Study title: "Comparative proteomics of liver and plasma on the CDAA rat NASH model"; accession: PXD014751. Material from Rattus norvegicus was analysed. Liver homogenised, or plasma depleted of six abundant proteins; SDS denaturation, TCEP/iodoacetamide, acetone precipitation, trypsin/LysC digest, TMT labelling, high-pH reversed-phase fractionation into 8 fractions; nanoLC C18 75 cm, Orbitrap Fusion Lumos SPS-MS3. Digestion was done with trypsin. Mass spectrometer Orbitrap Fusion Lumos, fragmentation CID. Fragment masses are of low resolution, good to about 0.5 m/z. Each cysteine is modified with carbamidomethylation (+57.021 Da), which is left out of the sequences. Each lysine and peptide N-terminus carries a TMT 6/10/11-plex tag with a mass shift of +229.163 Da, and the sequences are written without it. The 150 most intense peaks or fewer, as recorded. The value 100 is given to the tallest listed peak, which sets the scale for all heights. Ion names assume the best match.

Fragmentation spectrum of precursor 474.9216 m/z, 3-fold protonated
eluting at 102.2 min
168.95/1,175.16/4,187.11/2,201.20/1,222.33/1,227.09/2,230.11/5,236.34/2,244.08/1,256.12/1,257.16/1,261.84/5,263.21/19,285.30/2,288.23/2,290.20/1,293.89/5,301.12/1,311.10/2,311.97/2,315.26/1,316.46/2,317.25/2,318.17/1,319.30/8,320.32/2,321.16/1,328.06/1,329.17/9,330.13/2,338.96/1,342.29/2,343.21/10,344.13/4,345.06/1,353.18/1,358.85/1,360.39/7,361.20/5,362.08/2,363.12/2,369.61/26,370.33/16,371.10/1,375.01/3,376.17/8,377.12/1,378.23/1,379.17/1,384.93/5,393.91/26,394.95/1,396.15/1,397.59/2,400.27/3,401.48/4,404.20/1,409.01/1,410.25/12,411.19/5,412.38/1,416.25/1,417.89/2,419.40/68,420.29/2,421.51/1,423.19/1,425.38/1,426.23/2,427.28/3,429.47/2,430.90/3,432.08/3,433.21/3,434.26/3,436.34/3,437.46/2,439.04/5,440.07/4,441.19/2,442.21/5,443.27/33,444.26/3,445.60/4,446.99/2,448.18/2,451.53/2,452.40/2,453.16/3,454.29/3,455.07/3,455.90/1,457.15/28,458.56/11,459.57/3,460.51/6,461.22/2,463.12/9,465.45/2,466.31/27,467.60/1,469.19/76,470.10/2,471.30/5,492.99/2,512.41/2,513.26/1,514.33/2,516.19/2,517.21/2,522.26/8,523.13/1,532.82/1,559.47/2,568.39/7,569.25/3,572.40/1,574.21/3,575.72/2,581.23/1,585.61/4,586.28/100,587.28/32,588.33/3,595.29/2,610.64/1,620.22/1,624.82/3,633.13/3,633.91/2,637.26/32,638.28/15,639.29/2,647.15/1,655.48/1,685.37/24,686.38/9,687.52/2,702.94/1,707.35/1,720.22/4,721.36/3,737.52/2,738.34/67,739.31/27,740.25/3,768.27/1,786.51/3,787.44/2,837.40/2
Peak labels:
175.16 → y1 +R
288.23 → y2 +I
522.26 → y4 +D[Dehydrated]H
637.26 → y5 +D
319.30 → y5(2+)
738.34 → y6 +T
369.61 → y6(2+)
837.40 → y7 +V
419.40 → y7(2+)
343.21 → b1 +L
471.30 → b2 +Q
586.28 → b3 +D
685.37 → b4 +V
786.51 → b5 +T
393.91 → b5(2+)
410.25 → y7-18(2+)
454.29 → b2-17
443.27 → a2
469.19 → precursor-18(3+)
523.13 → y4 isotope
587.28 → b3 isotope
638.28 → y5 isotope
686.38 → b4 isotope
739.31 → y6 isotope
Top candidate: LQDVTDD[Dehydrated]HIR
Assignment confidence: 0.70
Alternative assignments: LQDVTD[Dehydrated]DHIR (confidence 0.15)
The site of the modification is ambiguous.
Precursor neutral mass: 1421.743 Da